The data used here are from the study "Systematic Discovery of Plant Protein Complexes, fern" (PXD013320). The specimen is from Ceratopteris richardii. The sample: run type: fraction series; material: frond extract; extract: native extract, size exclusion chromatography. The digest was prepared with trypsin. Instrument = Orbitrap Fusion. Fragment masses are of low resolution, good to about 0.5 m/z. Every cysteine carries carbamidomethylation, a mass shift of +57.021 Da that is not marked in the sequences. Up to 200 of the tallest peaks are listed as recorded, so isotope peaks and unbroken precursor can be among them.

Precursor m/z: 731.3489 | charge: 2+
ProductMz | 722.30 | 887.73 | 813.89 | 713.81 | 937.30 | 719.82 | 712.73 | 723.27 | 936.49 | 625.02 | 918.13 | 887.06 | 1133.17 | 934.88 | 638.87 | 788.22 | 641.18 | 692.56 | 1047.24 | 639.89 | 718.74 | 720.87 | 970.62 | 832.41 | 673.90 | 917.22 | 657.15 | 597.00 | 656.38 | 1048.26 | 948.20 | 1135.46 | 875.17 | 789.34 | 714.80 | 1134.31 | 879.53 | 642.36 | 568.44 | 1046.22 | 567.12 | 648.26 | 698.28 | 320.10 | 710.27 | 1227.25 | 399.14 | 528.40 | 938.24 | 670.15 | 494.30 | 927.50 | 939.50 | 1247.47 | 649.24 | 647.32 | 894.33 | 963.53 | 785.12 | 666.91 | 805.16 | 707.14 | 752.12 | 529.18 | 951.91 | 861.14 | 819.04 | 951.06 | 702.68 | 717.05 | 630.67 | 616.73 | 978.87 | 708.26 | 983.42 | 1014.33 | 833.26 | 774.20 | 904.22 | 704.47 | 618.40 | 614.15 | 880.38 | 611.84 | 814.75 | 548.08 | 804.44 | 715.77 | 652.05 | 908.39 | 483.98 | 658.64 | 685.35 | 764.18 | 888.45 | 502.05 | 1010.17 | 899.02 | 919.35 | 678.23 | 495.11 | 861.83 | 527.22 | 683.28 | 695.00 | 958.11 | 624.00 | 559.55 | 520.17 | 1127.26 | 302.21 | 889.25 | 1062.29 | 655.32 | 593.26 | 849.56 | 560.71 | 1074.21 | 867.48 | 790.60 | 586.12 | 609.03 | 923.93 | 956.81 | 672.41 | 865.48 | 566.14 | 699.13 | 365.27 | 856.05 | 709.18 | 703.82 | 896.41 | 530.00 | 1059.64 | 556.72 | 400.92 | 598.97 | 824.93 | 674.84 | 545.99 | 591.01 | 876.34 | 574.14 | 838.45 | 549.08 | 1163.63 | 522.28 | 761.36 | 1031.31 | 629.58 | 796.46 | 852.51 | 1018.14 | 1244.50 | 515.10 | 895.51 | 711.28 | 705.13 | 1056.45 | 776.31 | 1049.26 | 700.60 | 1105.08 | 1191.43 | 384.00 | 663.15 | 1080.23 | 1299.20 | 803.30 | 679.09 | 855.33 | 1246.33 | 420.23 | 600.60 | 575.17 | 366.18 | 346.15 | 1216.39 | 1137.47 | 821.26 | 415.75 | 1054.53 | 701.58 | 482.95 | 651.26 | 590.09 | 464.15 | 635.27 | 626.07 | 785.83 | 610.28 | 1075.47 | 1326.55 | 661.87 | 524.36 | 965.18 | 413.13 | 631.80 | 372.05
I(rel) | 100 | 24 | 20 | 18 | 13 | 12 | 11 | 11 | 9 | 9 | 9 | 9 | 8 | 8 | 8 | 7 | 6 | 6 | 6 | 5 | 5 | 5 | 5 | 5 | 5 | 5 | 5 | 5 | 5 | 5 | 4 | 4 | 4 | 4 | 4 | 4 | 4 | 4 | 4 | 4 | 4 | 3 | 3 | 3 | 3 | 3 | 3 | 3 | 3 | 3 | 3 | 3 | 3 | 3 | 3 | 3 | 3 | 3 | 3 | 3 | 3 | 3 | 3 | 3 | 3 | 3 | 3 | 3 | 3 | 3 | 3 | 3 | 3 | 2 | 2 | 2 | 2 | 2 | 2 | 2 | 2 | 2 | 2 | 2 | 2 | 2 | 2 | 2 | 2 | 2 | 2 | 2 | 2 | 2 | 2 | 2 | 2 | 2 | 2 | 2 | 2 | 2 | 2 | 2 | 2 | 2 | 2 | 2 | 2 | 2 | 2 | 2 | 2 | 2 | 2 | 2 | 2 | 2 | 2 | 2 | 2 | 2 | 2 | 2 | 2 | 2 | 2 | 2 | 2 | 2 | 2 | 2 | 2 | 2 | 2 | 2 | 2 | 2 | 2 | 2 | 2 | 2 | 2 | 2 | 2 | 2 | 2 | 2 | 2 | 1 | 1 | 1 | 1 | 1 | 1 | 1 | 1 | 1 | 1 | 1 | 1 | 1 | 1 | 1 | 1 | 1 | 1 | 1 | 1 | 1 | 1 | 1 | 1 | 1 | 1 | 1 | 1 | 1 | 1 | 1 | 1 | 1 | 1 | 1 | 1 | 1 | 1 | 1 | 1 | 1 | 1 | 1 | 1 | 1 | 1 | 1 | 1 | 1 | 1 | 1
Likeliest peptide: QSLSEEFFEFAK
Confidence in the match: confident
PTMs: none
Precursor mass error: +0.6 ppm
Explained intensity: 21%
Measured neutral mass: 1460.683 Da
Interpreted peaks:
| m/z | ion |
|---|---|
| 722.30 | precursor-H2O²⁺ |
| 1133.17 | y9 |
| 788.22 | y6 |
| 641.18 | y5 |
| 917.22 | y7 |
| 657.15 | b6-NH3 |
| 789.34 | y6 M+1 |
| 1134.31 | y9 M+1 |
| 1046.22 | y8 |
| 1227.25 | b10-NH3 |